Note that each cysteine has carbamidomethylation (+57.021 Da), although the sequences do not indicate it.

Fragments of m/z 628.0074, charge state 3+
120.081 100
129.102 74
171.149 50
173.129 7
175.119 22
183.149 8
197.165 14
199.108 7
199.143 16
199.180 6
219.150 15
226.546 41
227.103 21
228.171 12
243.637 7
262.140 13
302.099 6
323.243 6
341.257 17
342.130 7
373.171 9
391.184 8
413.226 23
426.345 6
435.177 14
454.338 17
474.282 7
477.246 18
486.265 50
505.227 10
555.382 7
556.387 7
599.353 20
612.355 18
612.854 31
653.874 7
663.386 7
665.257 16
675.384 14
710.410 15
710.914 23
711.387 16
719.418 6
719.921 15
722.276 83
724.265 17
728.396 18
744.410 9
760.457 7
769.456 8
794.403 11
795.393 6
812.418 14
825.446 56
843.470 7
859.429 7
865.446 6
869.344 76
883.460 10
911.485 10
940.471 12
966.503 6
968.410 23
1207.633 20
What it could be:
1. VVSNKFPAVDPELPVDR 99%
Matched intensity: 37%
Backbone bonds with an ion: 9 of 16
From protein: Galactose-1-phosphate uridylyltransferase (SAMN02745226_01525, A0A1M7T4S4)
Taxon: Fervidobacterium gondwanense
Observed mass: 1881.000 Da
Interpreted peaks:
120.081	F immonium
171.149	a2
175.119	y1
199.143	b2
243.637	y4²⁺
342.130	int. DPE
413.226	y7²⁺
477.246	int. SNKF
486.265	y4
599.353	y5
675.384	b6
728.396	y6
825.446	y7
843.470	b8
883.460	y16-NH3²⁺
940.471	y8
1207.633	y11

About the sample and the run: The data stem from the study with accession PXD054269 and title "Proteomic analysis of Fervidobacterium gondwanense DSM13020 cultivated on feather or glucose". Material from Fervidobacterium gondwanense DSM 13020 was analysed. Experimental condition: strain: DSM 13020; genome: CP126501. Peptides were generated by digestion with trypsin. What were the spectra measured on? Orbitrap Exploris 480.